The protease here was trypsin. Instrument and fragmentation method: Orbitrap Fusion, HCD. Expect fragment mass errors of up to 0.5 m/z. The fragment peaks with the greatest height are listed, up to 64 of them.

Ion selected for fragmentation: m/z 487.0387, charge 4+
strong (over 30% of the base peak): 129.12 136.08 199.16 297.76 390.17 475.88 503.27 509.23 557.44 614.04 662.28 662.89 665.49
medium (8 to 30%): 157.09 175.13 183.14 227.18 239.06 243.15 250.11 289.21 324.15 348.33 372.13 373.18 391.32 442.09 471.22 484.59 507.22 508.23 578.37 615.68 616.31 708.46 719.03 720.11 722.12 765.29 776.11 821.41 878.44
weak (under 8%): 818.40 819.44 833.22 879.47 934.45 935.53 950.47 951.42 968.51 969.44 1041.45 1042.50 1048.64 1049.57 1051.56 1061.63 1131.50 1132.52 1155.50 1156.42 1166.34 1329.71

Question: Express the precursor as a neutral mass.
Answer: The calculation (m/z − 1.00728) × 4 returns 1944.126 Da.

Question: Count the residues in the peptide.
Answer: Residue count: 17.

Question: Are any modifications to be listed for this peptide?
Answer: No, there is none to report.

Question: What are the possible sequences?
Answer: GVTHNIPLLREVIINTR, 0.99

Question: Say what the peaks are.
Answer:
- y(1)+, 175.13
- y(3)+, 390.17
- y(4)+, 503.27
- y(5)+, 616.31
- y(9)++, 557.44
- y(10)++, 614.04
- y(11)++, 662.28
- y(11)+++, 442.09
- y(12)++, 719.03
- y(13)++, 776.11
- b(2)+, 157.09
- b(5)+, 509.23
- b(11)++, 615.68
- b(12)+, 1329.71
- b(12)++, 665.49
- b(13)++, 722.12
- y(3)-NH3+, 373.18
- y(16)-H2O++, 935.53
- a(2)+, 129.12
- y(3)-H2O+ or y(9)+++, 372.13

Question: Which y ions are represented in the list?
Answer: y1, y3, y4, y5, y9, y10, y11, y12 and y13.

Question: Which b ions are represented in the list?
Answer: b2, b5, b11, b12 and b13.

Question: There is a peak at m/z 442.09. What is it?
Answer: m/z 442.09 corresponds to y(11)+++, i.e. the last 11 residues (PLLREVIINTR), charge 3+.